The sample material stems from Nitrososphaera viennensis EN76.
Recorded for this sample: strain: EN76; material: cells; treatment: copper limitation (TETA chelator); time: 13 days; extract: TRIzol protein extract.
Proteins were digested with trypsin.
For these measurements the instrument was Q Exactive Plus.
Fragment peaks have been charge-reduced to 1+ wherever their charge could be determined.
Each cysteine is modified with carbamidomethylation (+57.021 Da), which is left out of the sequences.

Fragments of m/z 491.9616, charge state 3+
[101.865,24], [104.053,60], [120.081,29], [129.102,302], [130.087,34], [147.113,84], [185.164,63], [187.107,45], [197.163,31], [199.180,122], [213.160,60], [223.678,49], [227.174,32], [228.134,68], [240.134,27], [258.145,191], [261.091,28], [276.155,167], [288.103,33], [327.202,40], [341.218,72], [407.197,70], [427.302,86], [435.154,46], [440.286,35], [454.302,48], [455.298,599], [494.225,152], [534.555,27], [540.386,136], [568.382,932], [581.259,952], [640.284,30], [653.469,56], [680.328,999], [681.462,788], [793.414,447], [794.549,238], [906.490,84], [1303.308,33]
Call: KVGAVILLVSSMEK
Match probability: 99%
Not ruled out: -
Elemental formula: C66H120N16O19S
Mass error: -0.5 ppm
Intensity explained: 95%
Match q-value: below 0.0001
Organism: Nitrososphaera viennensis
Neutral mass: 1472.863 Da
Order not fixed by the main ion series: K1-V5
Annotated peaks:
* 147.11 = y1 +K
* 276.16 = y2 +E
* 407.20 = y3 +M
* 494.23 = y4 +S
* 581.26 = y5 +S
* 680.33 = y6 +V
* 793.41 = y7 +L
* 906.49 = y8 +L
* 455.30 = b5
* 568.38 = b6 +I
* 681.46 = b7 +L
* 794.55 = b8 +L
* 129.10 = y1-H2O
* 130.09 = y1-NH3
* 258.15 = y2-H2O
* 427.30 = a5
* 540.39 = a6
* 653.47 = a7
* 185.16 = int. VI-CO
* 187.11 = int. VS
* 199.18 = int. IL-CO
* 213.16 = int. VI
* 227.17 = int. IL
* 228.13 = int. VGA
* 261.09 = int. ME
* 327.20 = int. VGAV
* 341.22 = int. GAVI
* 435.15 = int. SSME
* 104.05 = immonium M